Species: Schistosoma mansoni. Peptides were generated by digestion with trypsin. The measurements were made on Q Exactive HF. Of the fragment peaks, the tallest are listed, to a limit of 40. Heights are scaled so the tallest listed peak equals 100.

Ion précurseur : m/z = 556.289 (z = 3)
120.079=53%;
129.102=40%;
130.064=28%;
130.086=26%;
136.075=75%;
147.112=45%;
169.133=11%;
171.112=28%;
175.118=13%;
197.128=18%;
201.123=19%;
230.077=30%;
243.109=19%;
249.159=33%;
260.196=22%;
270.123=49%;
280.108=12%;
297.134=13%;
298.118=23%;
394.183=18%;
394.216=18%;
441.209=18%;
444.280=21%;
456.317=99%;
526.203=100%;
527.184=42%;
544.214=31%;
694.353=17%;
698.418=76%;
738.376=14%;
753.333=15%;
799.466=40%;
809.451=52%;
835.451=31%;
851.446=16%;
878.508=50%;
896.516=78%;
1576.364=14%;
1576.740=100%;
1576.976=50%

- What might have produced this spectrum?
  QWNDINPTNQPVIK
Certainty: near certain

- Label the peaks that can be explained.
  147.112 [y1], 260.196 [y2], 456.317 [y4], 698.418 [y6], 799.466 [y7], 896.516 [y8], 544.214 [b4], 129.102 [y1-H2O], 130.086 [y1-NH3], 878.508 [y8-H2O], 297.134 [b2-H2O], 298.118 [b2-NH3], 526.203 [b4-H2O], 527.184 [b4-NH3], 753.333 [b6-H2O], 169.133 [internal-PV-CO], 197.128 [internal-PV], 230.077 [internal-ND], 243.109 [internal-NQ], 441.209 [internal-PTNQ]

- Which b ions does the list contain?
  b4.